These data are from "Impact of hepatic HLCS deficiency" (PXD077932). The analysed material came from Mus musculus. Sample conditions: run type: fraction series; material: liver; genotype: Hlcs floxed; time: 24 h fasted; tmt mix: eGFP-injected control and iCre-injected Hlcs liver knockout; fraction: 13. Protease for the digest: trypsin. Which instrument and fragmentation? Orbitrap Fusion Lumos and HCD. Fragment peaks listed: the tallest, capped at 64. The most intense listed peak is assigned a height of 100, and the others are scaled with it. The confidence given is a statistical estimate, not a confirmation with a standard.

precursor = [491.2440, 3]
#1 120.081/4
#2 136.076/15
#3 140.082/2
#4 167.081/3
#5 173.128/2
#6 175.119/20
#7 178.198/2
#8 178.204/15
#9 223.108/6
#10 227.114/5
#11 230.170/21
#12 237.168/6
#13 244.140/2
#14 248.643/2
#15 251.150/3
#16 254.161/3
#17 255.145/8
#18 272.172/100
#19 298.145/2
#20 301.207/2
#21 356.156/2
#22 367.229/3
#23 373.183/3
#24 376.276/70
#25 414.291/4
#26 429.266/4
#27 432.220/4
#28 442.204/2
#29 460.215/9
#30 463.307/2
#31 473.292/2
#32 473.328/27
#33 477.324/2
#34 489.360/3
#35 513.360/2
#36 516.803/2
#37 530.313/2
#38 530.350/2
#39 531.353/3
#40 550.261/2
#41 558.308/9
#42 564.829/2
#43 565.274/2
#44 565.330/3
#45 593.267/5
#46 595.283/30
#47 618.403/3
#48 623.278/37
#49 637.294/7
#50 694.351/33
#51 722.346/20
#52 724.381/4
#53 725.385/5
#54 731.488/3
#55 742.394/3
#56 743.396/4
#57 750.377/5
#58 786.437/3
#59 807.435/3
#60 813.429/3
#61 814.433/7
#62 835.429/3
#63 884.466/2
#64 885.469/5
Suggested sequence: SRESYVLSYDPR [0.99]
Chemical formula: C64H98N18O22
Calculated monoisotopic mass: 1470.7103 Da
Matched intensity: 54%
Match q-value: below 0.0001
From protein: Endonuclease G, mitochondrial (Endog, O08600)
Position in protein: 74-85
Neutral mass: 1470.710 Da
Matched peaks: immonium Y at 136.076, y1 at 175.119, b2-NH3 at 227.114, b2 at 244.140, y2-H2O at 254.161, y2-NH3 at 255.145, y2 at 272.172, b3-NH3 at 356.156, b3 at 373.183, a4 at 432.220, b4-H2O at 442.204, b4 at 460.215, y4 at 550.261, a5 at 595.283, b5 at 623.278, y5 at 637.294, a6 at 694.351, b6 at 722.346, y6 at 750.377, a7 at 807.435, b7 at 835.429